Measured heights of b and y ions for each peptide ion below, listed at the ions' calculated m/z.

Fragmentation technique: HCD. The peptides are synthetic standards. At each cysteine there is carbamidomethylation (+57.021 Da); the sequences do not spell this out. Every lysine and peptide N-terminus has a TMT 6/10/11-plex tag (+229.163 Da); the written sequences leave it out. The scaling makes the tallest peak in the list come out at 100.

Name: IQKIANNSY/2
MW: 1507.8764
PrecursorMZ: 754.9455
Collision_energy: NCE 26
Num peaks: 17
269.113 2 y2
343.254 25 b1
383.156 3 y3
471.331 37 b4 2+
497.199 3 y4
506.850 32 b5 2+
563.871 42 b6 2+
568.236 3 y5
620.893 75 b7 2+
664.409 100 b8 2+
681.320 2 y6
828.571 9 b3
941.655 9 b4
1012.692 8 b5
1038.578 8 y7
1126.735 4 b6
1166.637 24 y8

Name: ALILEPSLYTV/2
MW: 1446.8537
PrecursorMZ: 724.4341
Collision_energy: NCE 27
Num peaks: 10
219.134 43 y2
382.197 8 y3
414.291 5 b2
527.375 13 b3
640.460 19 b4
679.366 14 y6
769.502 100 b5
953.587 26 b7
1066.671 53 b8
1229.734 23 b9

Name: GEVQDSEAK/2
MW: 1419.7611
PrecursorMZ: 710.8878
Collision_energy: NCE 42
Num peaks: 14
287.192 26 b1
376.276 67 y1
416.234 100 b2
447.313 66 y2
515.303 40 b3
576.355 14 y3
643.361 26 b4
663.387 63 y4
758.388 70 b5
778.414 19 y5
845.420 13 b6
906.473 14 y6
974.463 30 b7
1045.500 8 b8

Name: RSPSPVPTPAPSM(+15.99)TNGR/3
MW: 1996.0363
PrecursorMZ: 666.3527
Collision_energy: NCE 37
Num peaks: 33
175.119 7 y1
232.140 3 y2
237.155 5 b2 2+
329.198 21 b4 2+
346.183 7 y3
377.724 27 b5 2+
386.271 7 b1
389.679 56 y7 2+
425.198 7 y8 2+
427.258 100 b6 2+
447.231 8 y4
473.724 35 y9 2+
475.785 46 b7 2+
524.248 6 y10 2+
526.309 77 b8 2+
572.774 3 y11 2+
574.835 7 b9 2+
594.266 5 y5
610.353 39 b10 2+
657.388 12 b4
681.298 9 y6
702.396 4 b12 2+
714.351 75 y14 2+
754.441 5 b5
778.351 53 y7
849.388 10 y8
853.509 71 b6
883.459 30 b15 2+
946.441 48 y9
1047.489 8 y10
1051.610 13 b8
1144.542 21 y11
1219.700 4 b10

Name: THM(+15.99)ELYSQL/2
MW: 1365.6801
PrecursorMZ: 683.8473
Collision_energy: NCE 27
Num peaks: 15
132.102 3 y1
260.160 27 y2
347.193 28 y3
372.681 37 b4 2+
429.223 100 b5 2+
468.277 8 b2
510.256 12 y4
510.755 75 b6 2+
554.271 46 b7 2+
615.312 6 b3
618.300 52 b8 2+
744.355 16 b4
857.439 47 b5
1020.502 52 b6
1107.534 21 b7